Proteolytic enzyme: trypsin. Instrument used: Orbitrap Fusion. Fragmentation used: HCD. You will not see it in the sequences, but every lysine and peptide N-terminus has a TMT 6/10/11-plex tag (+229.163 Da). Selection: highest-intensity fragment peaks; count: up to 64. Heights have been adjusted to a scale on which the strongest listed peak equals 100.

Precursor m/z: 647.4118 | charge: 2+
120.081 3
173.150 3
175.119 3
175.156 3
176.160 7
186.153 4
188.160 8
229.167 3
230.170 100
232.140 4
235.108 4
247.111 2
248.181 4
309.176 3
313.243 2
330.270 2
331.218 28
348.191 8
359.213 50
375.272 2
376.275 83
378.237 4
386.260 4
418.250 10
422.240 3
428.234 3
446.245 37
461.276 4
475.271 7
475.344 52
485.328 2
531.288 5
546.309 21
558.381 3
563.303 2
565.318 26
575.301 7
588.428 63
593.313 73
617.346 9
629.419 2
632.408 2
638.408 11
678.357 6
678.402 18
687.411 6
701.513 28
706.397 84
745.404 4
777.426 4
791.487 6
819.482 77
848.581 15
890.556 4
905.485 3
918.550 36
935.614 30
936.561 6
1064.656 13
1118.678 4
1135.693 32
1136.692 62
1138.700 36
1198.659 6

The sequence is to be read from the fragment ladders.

The precursor is at m/z 647.4118, its charge is 2+, and its neutral mass is 1292.809 Da.

Beginning at water plus a proton (19.018), read the y ions from the C-terminus:
y1 376.275: +357.257 = K(+229.16)
y2 475.344: +99.069 = V
y3 588.428: +113.084 = L/I
y4 701.513: +113.085 = L/I
y5 848.581: +147.068 = F
y6 935.614: +87.033 = S
Between the last y ion and the whole peptide (MH+): 358.20 = E with the terminal +229.16

The b ladder begins at 1.007 (a proton) and is read from the N-terminus:
b1 359.213: +358.206 = E with the terminal +229.16
b2 446.245: +87.032 = S
b3 593.313: +147.068 = F
b4 706.397: +113.084 = L/I
b5 819.482: +113.085 = L/I
b6 918.550: +99.068 = V
Remainder from the last b ion to MH+ minus water: 357.26 = K(+229.16)

We match the spectrum to ESFILVK, calculated mass 1292.811 Da. Telling L from I takes more than these masses.

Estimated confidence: 99%
What each peak is: F immonium 120.081 | tag ion 230.170 | internal-SF 235.108 | a1 331.218 | internal-SFI 348.191 | b1 359.213 | y1 376.275 | a2 418.250 | b2-H2O 428.234 | b2 446.245 | internal-SFIL 461.276 | y2 475.344 | a3 565.318 | b3-H2O 575.301 | y3 588.428 | b3 593.313 | prec-H2O²⁺ 638.408 | a4 678.402 | y4 701.513 | b4 706.397 | a5 791.487 | b5 819.482 | y5 848.581 | a6 890.556 | b6 918.550 | y6 935.614